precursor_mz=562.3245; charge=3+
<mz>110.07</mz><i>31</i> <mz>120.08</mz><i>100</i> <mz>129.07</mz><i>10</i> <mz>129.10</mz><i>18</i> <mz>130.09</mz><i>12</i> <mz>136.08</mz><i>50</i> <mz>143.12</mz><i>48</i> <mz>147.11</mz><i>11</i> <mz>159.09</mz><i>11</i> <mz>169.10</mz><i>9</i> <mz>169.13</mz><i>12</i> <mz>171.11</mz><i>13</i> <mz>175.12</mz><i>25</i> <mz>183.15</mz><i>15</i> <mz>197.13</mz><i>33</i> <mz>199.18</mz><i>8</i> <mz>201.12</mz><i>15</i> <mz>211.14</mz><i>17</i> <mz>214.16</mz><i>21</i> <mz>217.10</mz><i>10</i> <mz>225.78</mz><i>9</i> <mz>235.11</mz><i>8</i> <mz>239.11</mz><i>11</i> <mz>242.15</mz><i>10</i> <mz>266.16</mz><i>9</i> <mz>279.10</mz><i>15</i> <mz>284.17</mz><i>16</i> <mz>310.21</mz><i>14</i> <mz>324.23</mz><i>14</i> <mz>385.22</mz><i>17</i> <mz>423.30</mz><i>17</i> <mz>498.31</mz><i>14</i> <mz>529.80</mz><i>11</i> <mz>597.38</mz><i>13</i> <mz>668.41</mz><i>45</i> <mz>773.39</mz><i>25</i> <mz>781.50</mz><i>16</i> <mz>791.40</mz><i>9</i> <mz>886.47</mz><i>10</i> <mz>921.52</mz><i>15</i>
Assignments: imm. Y = 136.08 | y_6 = 668.41 | imm. H = 110.07 | b_7-H2O = 773.39 | a_2 = 214.16 | y_1-H2O = 129.10 | y_7 = 781.50 | y_4 = 498.31 | y_5 = 597.38 | y_1-NH3 = 130.09 | y_1 = 147.11 | b_8-H2O = 886.47 | b_2 = 242.15 | b_7 = 791.40 | y_2-H2O = 266.16
Peptide call: QLTGIYDLIAVLTHK (firm, 99%)
Mods: none
Formula: C78H129N19O22
Precursor mass error: -2.5 ppm
Bond coverage: 7 of 14
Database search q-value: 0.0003
Precursor neutral mass: 1683.952 Da

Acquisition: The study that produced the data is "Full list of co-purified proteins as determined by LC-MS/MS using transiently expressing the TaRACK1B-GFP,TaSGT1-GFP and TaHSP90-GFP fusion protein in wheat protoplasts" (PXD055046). Source species: Triticum aestivum. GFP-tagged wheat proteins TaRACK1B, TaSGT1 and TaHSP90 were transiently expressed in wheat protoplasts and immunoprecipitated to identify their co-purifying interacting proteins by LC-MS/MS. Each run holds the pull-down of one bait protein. Experimental condition: material: protoplasts; genotype: transient expression of TaSGT1-GFP; treatment: bait TaSGT1-GFP; time: 16 h after transfection; extract: immunoprecipitation eluate. The proteins were cleaved with trypsin. Fragmentation technique: HCD.